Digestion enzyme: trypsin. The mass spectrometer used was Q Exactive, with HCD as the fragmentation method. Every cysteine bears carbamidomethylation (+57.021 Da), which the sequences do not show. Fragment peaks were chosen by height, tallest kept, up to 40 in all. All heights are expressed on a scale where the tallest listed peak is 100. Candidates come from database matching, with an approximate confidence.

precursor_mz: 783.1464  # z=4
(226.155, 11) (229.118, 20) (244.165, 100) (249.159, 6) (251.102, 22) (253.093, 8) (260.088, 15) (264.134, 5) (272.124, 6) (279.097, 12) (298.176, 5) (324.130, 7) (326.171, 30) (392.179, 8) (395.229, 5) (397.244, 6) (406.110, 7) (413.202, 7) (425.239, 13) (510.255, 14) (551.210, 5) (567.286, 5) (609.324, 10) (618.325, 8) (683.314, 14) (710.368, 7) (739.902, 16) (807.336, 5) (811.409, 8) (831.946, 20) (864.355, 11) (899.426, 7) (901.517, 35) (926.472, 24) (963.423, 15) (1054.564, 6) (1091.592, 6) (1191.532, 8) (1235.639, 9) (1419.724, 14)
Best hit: GVQM(+15.99)M(+15.99)LDGVIDYLPSPLDVKPYVAHDPK
Confidence: high
Other possibilities: nothing close
Theoretical neutral mass: 3128.5562 Da; Matched intensity: 77%; Bond coverage: 10 of 27; Measured neutral mass: 3128.556 Da; Residues the ladder does not order: G1-D7, I10-D11, Y12-L13, P14-S15, P16-V19, P21-V23, A24-D26, P27-K28
Ion assignments:
(226.155, 11)[y2-H2O+] (229.118, 20)[internal LD] (244.165, 100)[y2+] (249.159, 6)[unassigned] (251.102, 22)[internal DY-CO] (253.093, 8)[internal HD] (260.088, 15)[unassigned] (264.134, 5)[unassigned] (272.124, 6)[internal DGV] (279.097, 12)[internal DY] (298.176, 5)[internal LPS] (324.130, 7)[internal AHD] (326.171, 30)[internal PLD] (392.179, 8)[internal IDY] (395.229, 5)[internal LPSP] (397.244, 6)[unassigned] (406.110, 7)[unassigned] (413.202, 7)[internal SPLD] (425.239, 13)[internal PLDV] (510.255, 14)[internal PSPLD] (551.210, 5)[unassigned] (567.286, 5)[y5+] (609.324, 10)[internal PSPLDV] (618.325, 8)[unassigned] (683.314, 14)[internal PYVAHD] (710.368, 7)[unassigned] (739.902, 16)[y13++] (807.336, 5)[b7+] (811.409, 8)[y7-H2O+] (831.946, 20)[y15++] (864.355, 11)[b8+] (899.426, 7)[b9-CH4SO+] (901.517, 35)[unassigned] (926.472, 24)[y8+] (963.423, 15)[b9+] (1054.564, 6)[y9+] (1091.592, 6)[unassigned] (1191.532, 8)[b11+] (1235.639, 9)[unassigned] (1419.724, 14)[unassigned]